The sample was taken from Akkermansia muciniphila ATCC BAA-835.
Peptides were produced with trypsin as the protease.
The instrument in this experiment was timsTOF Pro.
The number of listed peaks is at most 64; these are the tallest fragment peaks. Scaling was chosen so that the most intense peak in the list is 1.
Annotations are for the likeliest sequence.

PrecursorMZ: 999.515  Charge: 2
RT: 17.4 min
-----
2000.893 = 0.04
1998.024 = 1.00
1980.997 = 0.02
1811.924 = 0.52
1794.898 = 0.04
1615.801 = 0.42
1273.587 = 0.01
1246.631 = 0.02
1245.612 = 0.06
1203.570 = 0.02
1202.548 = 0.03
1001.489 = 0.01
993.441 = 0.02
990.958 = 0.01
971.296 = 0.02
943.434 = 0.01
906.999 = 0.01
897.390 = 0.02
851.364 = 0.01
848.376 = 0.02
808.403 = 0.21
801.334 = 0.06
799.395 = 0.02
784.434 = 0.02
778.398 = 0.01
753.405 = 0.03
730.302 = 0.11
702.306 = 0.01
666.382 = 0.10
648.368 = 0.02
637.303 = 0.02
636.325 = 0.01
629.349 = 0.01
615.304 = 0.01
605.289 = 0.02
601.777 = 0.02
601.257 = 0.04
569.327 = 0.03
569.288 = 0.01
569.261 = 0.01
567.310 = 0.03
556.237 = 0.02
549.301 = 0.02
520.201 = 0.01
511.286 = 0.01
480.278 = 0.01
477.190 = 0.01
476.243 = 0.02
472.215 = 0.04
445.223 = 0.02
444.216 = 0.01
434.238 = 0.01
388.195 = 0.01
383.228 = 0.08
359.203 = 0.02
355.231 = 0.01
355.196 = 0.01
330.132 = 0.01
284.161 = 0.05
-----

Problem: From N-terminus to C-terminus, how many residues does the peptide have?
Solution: It has 19 residues.

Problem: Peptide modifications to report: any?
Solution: No, none.

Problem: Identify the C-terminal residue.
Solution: Arginine, symbol R.

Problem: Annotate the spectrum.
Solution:
359.203: y3
784.434: y7
1245.612: y11
1615.801: y15
808.403: y15^2+
1811.924: y17
284.161: b3
383.228: b4
480.278: b5
567.310: b6
666.382: b7
753.405: b8
799.395: y15-18^2+
1794.898: y17-17
549.301: b6-18
648.368: b7-18
355.231: a4
1998.024: parent

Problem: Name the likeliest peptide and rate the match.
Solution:
* SVPVPSVSPSYNNTPLSPR 0.99

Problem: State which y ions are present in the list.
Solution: y3, y7, y11, y15 and y17.

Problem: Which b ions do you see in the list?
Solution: b3, b4, b5, b6, b7 and b8.

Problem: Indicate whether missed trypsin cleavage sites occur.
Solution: Count: 0.

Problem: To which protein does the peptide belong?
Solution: Polysaccharide deacetylase (Amuc_1500, B2UL49), residues 57 to 75.